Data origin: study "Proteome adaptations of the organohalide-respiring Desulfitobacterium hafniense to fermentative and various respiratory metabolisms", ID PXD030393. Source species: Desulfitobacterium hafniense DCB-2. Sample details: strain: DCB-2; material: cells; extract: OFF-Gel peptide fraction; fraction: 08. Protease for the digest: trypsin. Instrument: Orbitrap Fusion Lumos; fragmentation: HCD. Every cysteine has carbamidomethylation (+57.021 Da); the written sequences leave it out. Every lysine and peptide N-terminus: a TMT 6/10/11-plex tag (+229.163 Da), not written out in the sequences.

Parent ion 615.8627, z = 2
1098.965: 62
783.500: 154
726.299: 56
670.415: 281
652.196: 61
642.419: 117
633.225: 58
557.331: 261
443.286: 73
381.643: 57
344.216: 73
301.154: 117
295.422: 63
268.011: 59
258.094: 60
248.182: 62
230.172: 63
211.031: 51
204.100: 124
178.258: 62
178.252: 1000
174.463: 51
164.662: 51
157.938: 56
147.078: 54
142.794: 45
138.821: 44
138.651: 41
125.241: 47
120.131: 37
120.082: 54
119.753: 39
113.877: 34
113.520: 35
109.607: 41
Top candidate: NVNLIFPGQ
Confidence in the match: firm
Modified residues: only the fixed ones | Chemical formula: C54[13C]4H92N13[15N]O15 | Bonds covered: 8 of 8 | Protein's organism: Desulfitobacterium hafniense | Neutral mass: 1229.711 Da | Cleavage: one end was not made by the enzyme
Peaks accounted for: F immonium (120.082), y1 (147.078), y2 (204.100), tag ion (230.172), y3 (301.154), b1 (344.216), b2 (443.286), b3 (557.331), a4 (642.419), b4 (670.415), b5 (783.500)